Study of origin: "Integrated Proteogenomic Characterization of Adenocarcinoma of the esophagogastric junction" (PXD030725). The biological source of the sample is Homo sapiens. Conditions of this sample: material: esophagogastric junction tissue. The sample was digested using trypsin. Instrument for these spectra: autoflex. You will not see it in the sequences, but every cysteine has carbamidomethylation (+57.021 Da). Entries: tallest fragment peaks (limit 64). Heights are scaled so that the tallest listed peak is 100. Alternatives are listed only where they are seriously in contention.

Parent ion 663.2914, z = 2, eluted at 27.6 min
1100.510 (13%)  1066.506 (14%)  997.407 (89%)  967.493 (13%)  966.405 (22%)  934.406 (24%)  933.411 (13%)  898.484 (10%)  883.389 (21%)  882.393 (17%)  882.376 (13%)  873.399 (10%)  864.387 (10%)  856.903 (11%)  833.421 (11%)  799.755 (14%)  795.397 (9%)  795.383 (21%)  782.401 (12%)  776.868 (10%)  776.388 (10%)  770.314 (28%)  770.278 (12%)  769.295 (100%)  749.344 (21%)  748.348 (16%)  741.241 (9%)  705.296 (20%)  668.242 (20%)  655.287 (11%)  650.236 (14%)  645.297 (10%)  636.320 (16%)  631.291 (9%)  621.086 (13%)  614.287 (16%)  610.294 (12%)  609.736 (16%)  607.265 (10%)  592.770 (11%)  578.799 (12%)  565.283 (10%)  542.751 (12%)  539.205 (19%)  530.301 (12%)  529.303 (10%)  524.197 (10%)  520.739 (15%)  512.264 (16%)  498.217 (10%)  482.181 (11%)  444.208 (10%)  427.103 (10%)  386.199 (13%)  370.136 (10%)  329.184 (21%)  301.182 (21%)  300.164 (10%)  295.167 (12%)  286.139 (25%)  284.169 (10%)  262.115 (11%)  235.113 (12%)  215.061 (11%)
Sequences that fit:
- SAGLDLTEM(ox)CGR (confident, 99%)
PTMs: oxidation on M9 | Formula: C51H88N16O21S2 | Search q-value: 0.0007 | Residues whose order the peaks leave open: S1-L4, C10-R12
Matched peaks:
1100.510 (13%) [?]  1066.506 (14%) [?]  997.407 (89%) [y8]  967.493 (13%) [?]  966.405 (22%) [?]  934.406 (24%) [b9]  933.411 (13%) [y8-CH4SO]  898.484 (10%) [?]  883.389 (21%) [?]  882.393 (17%) [?]  882.376 (13%) [y7]  873.399 (10%) [?]  864.387 (10%) [?]  856.903 (11%) [?]  833.421 (11%) [?]  799.755 (14%) [?]  795.397 (9%) [?]  795.383 (21%) [?]  782.401 (12%) [?]  776.868 (10%) [?]  776.388 (10%) [?]  770.314 (28%) [?]  770.278 (12%) [?]  769.295 (100%) [y6]  749.344 (21%) [?]  748.348 (16%) [?]  741.241 (9%) [?]  705.296 (20%) [y6-CH4SO]  668.242 (20%) [y5]  655.287 (11%) [?]  650.236 (14%) [y5-H2O]  645.297 (10%) [?]  636.320 (16%) [?]  631.291 (9%) [p-CH4SO++]  621.086 (13%) [?]  614.287 (16%) [?]  610.294 (12%) [?]  609.736 (16%) [?]  607.265 (10%) [?]  592.770 (11%) [?]  578.799 (12%) [?]  565.283 (10%) [?]  542.751 (12%) [?]  539.205 (19%) [y4]  530.301 (12%) [?]  529.303 (10%) [?]  524.197 (10%) [?]  520.739 (15%) [?]  512.264 (16%) [?]  498.217 (10%) [?]  482.181 (11%) [?]  444.208 (10%) [b5]  427.103 (10%) [?]  386.199 (13%) [?]  370.136 (10%) [?]  329.184 (21%) [b4]  301.182 (21%) [?]  300.164 (10%) [?]  295.167 (12%) [?]  286.139 (25%) [internal-GLD]  284.169 (10%) [?]  262.115 (11%) [?]  235.113 (12%) [?]  215.061 (11%) [?]